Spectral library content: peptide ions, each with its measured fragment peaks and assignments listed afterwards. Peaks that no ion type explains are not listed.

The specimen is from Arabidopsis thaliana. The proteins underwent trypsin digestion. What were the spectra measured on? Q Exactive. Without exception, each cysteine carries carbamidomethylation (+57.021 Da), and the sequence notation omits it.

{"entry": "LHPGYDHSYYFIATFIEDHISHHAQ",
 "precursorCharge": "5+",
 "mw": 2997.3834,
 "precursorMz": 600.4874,
 "mz_values": [120.082,136.077,223.157,251.152,355.173,526.734,535.742,537.245,579.269,593.786,667.319,690.801,692.342,717.844,753.363,829.411],
 "intensity_values": [9999,2079,638,7867,1146,839,2320,633,1007,1874,2400,974,704,2377,1220,723],
 "ann": ["imm(F)","imm(Y)","a2","b2","y3","b9-H2O(2+)","b9(2+)","y9(2+)","y5","y10(2+)","y11(2+)","b11(2+)","y6","y12(2+)","y13(2+)","y7"]}
Confidence in the match: almost certain